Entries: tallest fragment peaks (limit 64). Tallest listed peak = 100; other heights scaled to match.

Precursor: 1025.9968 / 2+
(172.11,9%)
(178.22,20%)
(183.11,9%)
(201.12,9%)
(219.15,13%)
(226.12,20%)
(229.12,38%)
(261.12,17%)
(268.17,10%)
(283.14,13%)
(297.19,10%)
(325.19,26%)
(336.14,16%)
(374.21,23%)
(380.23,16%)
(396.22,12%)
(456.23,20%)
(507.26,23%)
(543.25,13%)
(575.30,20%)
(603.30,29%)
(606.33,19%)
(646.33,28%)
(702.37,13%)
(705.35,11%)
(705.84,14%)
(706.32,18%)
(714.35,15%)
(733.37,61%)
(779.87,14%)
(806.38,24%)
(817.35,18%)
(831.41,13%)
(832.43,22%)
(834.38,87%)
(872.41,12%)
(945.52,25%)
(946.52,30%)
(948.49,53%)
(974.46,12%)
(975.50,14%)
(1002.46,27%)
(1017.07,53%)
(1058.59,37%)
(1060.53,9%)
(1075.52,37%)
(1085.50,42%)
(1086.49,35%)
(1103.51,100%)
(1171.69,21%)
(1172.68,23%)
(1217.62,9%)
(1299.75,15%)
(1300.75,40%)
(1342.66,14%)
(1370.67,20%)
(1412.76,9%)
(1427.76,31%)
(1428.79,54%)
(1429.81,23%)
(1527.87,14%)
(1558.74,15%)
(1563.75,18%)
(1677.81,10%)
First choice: QREEYQPATPGLGMFVEV
P(correct): 90%
Modifications: none
Chemical formula: C91H139N23O29S
Calculated mass: 2049.9830 Da
Protein: Transmembrane emp24 domain-containing protein 9 (TMED9, Q9BVK6)
Position in protein: 72-89
Precursor neutral mass: 2049.979 Da
Stretches of unproven order: Q1-E4, P7-A8, P10-L12, F15-V18
Assignments:
y2-H2O 229.12
int PGL 268.17
int PGLG 325.19
int GMF 336.14
int PGLGM 456.23
b4 543.25
int PGLGMF 603.30
b13-H2O^2 705.35
b13-NH3^2 705.84
b5 706.32
b13^2 714.35
b14^2 779.87
a6 806.38
b6-NH3 817.35
b6 834.38
y9 948.49
b8 1002.46
a9 1075.52
b9-H2O 1085.50
b9-NH3 1086.49
b9 1103.51
y12 1217.62
b12 1370.67
b14 1558.74

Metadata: The sample was obtained from Homo sapiens. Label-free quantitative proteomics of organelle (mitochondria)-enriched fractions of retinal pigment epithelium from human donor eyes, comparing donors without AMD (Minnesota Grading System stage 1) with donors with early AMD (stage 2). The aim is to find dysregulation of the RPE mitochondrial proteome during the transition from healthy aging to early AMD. Experimental condition: material: retinal pigment epithelium, organelle-enriched fraction; clinical group: early AMD (Minnesota Grading System stage 2). Enzymatic digestion was performed using trypsin. Instrument = Orbitrap Fusion Lumos.